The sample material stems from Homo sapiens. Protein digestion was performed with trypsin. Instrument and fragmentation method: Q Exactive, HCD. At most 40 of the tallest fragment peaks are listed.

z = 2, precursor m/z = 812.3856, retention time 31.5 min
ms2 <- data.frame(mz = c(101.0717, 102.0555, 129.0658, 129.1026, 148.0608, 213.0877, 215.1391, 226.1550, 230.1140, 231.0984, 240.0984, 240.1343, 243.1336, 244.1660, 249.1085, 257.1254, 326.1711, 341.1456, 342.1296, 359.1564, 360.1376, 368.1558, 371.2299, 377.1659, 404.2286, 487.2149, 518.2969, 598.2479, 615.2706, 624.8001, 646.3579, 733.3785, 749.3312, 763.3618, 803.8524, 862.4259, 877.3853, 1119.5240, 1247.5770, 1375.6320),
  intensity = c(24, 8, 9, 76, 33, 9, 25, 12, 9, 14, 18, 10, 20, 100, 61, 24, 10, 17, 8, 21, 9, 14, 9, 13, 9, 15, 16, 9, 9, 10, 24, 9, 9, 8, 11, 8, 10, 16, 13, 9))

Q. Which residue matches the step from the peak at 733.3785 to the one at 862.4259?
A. The residue matching the gap of 129.0474 is glutamate (E), residue mass 129.0426.

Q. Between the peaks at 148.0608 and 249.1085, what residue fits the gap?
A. Difference 101.0477, in line with threonine (T) (residue mass 101.0477).

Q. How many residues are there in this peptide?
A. Residue count: 13.

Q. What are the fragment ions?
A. y1 = 148.0608, y2 = 249.1085, y3 = 377.1659, b2 = 243.1336, b3 = 371.2299, b4 = 518.2969, b5 = 646.3579, b6 = 733.3785, b7 = 862.4259, b9 = 1119.5240, b10 = 1247.5770, b11 = 1375.6320, y2-H2O = 231.0984, y3-H2O = 359.1564, y3-NH3 = 360.1376, y4-H2O = 487.2149, y5-H2O = 615.2706, a2 = 215.1391, parent-NH3²⁺ = 803.8524, int. QT = 230.1140, int. QQ = 257.1254, int. KFQ = 404.2286, Imm-Q = 101.0717, Imm-E = 102.0555

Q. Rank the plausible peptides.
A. IEKFQSEEQQQTE
Match confidence: confident
Could also be: n/a

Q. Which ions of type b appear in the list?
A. b2, b3, b4, b5, b6, b7, b9, b10 and b11.

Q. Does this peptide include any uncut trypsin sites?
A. 1; cleavage was missed after K3.

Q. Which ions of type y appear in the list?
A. y1, y2 and y3.

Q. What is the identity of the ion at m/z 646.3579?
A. Assignment for m/z 646.3579: b5, i.e. the first 5 residues (IEKFQ), charge 1+.